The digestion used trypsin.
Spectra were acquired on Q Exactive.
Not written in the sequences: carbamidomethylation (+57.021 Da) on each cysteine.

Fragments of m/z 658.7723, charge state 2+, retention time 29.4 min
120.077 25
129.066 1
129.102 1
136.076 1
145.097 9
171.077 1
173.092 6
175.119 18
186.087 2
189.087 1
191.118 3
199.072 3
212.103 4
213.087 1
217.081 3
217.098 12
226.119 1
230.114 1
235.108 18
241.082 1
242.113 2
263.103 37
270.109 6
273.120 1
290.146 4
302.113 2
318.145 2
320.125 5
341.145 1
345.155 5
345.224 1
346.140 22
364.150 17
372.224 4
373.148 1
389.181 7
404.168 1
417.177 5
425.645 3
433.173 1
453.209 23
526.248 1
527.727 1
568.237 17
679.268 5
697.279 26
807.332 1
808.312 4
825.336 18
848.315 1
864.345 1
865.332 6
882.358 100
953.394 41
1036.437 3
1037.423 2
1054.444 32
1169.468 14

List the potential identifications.
FDTAGQEDYDR - 0.99

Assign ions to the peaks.
y1: 175.119
y2: 290.146
y3: 453.209
y4: 568.237
y5: 697.279
y6: 825.336
y7: 882.358
y8: 953.394
y9: 1054.444
y9^2+: 527.727
y10: 1169.468
b2: 263.103
b3: 364.150
b8: 864.345
y2-NH3: 273.120
y5-H2O: 679.268
y6-H2O: 807.332
y6-NH3: 808.312
y6-H2O^2+: 404.168
y7-NH3: 865.332
y7-NH3^2+: 433.173
y9-H2O: 1036.437
y9-NH3: 1037.423
b3-H2O: 346.140
b4-H2O: 417.177
a2: 235.108
internal-AG: 129.066
internal-TA-CO: 145.097
internal-TA: 173.092
internal-GQ: 186.087
internal-DT-CO: 189.087
internal-DT-H2O: 199.072
internal-TAG-H2O: 212.103
internal-DT: 217.081
internal-TAG: 230.114
imm. Y: 136.076